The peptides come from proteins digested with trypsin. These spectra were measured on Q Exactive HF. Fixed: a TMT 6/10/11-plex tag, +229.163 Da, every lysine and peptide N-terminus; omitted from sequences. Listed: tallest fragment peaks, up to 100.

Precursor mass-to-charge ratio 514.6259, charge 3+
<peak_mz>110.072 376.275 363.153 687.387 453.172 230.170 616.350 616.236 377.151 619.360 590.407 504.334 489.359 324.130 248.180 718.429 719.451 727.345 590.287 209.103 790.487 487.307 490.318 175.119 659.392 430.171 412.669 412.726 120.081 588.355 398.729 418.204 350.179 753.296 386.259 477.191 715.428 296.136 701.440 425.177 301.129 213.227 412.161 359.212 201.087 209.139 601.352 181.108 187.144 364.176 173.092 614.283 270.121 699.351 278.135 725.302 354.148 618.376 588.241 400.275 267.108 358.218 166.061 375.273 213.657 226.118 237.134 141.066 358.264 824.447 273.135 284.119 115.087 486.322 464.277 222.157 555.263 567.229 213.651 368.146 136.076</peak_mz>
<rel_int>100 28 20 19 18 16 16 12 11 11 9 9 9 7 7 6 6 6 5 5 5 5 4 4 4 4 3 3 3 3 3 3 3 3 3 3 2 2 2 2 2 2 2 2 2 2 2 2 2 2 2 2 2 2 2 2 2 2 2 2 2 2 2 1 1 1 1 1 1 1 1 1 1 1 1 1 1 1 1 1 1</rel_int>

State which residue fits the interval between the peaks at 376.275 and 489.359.
It works out to 113.084, which fits leucine or isoleucine (L/I) (residue mass 113.084).

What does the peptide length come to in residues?
9 amino acid residues.

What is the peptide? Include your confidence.
- ETEEHPTIK	very strong, 98%

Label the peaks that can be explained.
110.072 [immonium H], 230.170 [intact tag], 358.264 [y1-H2O], 359.212 [b1], 376.275 [y1], 489.359 [y2], 590.407 [y3]